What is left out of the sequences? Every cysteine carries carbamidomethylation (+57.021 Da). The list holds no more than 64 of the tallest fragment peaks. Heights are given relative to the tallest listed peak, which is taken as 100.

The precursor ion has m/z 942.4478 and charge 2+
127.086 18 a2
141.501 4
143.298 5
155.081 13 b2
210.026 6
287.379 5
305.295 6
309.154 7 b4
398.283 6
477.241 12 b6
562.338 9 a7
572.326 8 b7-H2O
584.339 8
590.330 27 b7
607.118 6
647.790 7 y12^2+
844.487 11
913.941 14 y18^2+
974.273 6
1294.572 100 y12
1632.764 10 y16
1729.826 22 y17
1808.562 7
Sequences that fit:
1) GPPGPALPATMNNSSSETR (strong, 90%)
Error: -1.7 ppm
Explained intensity: 77%
Backbone bonds with an ion: 6 of 18
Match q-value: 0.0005
Protein: Condensin complex subunit 2 (NCAPH, Q15003)
Location: 2-20
Organism: Homo sapiens
Neutral mass: 1882.881 Da
Residues the ladder does not order: P5-A6, P8-R19

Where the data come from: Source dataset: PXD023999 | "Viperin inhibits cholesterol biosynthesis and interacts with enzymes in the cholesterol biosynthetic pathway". The sample was obtained from Homo sapiens. The sample: strain: HEK293T; material: cells; genotype: 3x-FLAG empty vector; treatment: anti-FLAG pull-down; extract: anti-FLAG immunoprecipitation. The digestion used trypsin. Acquisition: HCD on Orbitrap Fusion.